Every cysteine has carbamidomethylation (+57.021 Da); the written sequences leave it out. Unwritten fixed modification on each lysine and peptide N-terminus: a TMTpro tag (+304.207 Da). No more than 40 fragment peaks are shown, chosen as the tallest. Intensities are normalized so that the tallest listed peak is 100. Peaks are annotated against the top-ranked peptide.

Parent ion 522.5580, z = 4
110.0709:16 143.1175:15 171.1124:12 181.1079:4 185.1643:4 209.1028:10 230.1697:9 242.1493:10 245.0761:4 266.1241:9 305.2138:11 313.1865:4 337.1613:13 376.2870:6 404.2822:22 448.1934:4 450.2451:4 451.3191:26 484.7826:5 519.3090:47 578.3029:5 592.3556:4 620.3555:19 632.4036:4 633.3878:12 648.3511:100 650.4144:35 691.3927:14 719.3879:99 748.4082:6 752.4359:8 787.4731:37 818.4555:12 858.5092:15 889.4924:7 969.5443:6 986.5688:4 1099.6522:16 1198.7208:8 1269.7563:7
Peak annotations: 110.07 [imm. H]; 143.12 [int. AV-CO]; 171.11 [int. AV]; 181.11 [int. AH-CO]; 209.10 [int. AH]; 242.15 [int. LQ]; 245.08 [int. DE]; 266.12 [int. HQ]; 305.21 [cleaved tag]; 313.19 [int. LQA]; 337.16 [int. QAH]; 376.29 [a1]; 404.28 [b1]; 450.25 [int. LQAH]; 451.32 [y1]; 519.31 [b2]; 620.36 [a3]; 632.40 [y3-H2O]; 633.39 [y3-NH3]; 648.35 [b3]; 650.41 [y3]; 691.39 [a4]; 719.39 [b4]; 787.47 [y4]; 818.46 [b5]; 858.51 [y5]; 889.49 [b6]; 969.54 [y6-NH3]; 986.57 [y6]; 1099.65 [y7]; 1198.72 [y8]; 1269.76 [y9]
Proposed peptide: VDEAVAVLQAHQAK 99%
Calculated mass: 2086.2032 Da | Precursor error: -0.1 ppm | Cleavages seen: 12 of 13 | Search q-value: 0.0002 | Source protein: Polyadenylate-binding protein 1 (Pabpc1, P29341) | Protein positions: 607-620 | Precursor neutral mass: 2086.203 Da | Residues whose order the peaks leave open: Q12-A13

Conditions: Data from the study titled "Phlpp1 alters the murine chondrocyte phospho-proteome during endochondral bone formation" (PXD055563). organism=Mus musculus. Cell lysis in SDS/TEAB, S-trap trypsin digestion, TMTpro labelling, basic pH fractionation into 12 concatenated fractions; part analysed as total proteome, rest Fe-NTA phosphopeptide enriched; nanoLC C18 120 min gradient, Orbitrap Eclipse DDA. The digesting enzyme was trypsin.